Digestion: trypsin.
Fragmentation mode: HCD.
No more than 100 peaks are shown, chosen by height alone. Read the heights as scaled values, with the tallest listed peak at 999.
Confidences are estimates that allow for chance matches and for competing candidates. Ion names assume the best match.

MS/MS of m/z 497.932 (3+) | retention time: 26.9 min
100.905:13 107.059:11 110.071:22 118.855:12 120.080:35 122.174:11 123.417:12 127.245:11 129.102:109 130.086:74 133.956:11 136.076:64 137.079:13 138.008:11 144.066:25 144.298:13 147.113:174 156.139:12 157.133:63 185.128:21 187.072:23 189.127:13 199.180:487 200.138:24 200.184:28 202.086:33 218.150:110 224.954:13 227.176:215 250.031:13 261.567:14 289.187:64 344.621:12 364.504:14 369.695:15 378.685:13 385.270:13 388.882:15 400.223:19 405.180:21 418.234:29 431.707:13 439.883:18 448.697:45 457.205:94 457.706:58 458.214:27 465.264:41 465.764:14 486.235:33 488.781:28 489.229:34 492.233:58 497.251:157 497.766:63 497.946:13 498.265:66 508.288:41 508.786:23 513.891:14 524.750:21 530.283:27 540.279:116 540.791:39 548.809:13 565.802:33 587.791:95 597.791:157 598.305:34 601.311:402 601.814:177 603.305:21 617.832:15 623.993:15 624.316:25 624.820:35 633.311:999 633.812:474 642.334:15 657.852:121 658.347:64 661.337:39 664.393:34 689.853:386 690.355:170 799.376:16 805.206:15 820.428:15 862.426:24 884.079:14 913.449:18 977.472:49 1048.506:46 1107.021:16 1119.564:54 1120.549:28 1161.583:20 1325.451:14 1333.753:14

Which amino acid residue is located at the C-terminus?
Lysine, symbol K.

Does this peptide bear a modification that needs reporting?
Yes. Modification entry: oxidation on M9.

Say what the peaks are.
147.11 (y1+ +K); 218.15 (y2+ +A); 289.19 (y3+ +A); 418.23 (y4+ +E); 820.43 (y7+ +RM[+15.9949]V); 540.28 (y10++ +STA); 597.79 (y11++ +D); 633.31 (y12++ +A); 689.85 (y13++ +L); 227.18 (b2+ +LL); 129.10 (y1-H2O+); 130.09 (y1-NH3+); 200.14 (y2-H2O+); 400.22 (y4-H2O+); 601.31 (y12-CH4SO++); 657.85 (y13-CH4SO++); 199.18 (a2+); 157.13 (int(LA-CO)); 185.13 (int(LA)); 187.07 (int(AD)); 200.18 (a2+ iso1); 601.81 (y12-CH4SO++ iso1); 633.81 (y12++ iso1); 690.36 (y13++ iso1)

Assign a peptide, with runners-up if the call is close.
LLADSTARM[+15.9949]VEAAK
Reliability: 99%
Next best: none close

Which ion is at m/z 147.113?
The peak at m/z 147.113 is the ion y1+, which here means the last residue (K), charge 1+.

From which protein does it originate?
Talin-2 (TLN2, Q9Y4G6), residues 865 to 878.

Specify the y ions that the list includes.
y1, y2, y3, y4, y7, y10, y11, y12 and y13.

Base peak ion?
The ion observed at m/z 633.311 is y12++. It represents the last 12 residues (ADSTARMVEAAK), charge 2+.